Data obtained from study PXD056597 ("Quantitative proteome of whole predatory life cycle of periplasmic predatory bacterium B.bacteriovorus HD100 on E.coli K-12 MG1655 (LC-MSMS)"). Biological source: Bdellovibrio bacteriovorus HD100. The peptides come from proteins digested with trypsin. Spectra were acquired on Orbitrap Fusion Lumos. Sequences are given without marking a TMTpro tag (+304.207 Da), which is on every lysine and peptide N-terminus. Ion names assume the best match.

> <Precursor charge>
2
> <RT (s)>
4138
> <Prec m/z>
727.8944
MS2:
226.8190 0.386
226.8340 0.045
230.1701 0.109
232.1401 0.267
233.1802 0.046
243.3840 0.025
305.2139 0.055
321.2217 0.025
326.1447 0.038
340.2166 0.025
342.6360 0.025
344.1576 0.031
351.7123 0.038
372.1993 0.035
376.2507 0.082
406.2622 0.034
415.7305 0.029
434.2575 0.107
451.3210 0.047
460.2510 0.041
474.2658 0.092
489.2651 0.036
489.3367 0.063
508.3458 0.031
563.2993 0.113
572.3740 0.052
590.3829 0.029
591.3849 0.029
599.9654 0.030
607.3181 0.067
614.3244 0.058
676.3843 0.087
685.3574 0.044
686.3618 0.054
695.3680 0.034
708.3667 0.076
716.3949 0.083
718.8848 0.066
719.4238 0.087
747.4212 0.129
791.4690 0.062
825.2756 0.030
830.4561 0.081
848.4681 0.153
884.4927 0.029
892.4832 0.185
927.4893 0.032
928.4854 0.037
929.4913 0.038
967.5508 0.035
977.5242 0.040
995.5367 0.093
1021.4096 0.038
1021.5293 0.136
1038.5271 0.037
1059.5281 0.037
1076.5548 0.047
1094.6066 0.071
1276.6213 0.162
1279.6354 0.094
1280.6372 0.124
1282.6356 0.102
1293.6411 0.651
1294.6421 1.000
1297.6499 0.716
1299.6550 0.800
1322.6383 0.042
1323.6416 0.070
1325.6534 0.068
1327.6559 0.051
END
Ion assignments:
* 232.1401 = y2
* 460.2510 = y4
* 607.3181 = y5
* 708.3667 = y6
* 892.4832 = y8
* 1021.5293 = y9
* 434.2575 = b1
* 563.2993 = b2
* 676.3843 = b3
* 747.4212 = b4
* 848.4681 = b5
* 995.5367 = b6
* 1094.6066 = b7
* 344.1576 = y3-NH3
* 830.4561 = b5-H2O
* 977.5242 = b6-H2O
* 406.2622 = a1
* 719.4238 = a4
* 718.8848 = precursor-H2O^2
* 305.2139 = tag ion
Candidate: EELATFVEGR - almost certain, 99%
Modified residues: only the fixed ones; Elemental formula: C58[13C]7H104N14[15N]2O21; Calculated mass: 1453.7737 Da; Share of listed intensity explained: 25%; Protein: Activator of Hsp90 ATPase homologue 1/2-like C-terminal domain-containing protein (Bd3667, Q6MH87); Protein positions: 287-296; Taxon: Bdellovibrio bacteriovorus; Precursor neutral mass: 1453.774 Da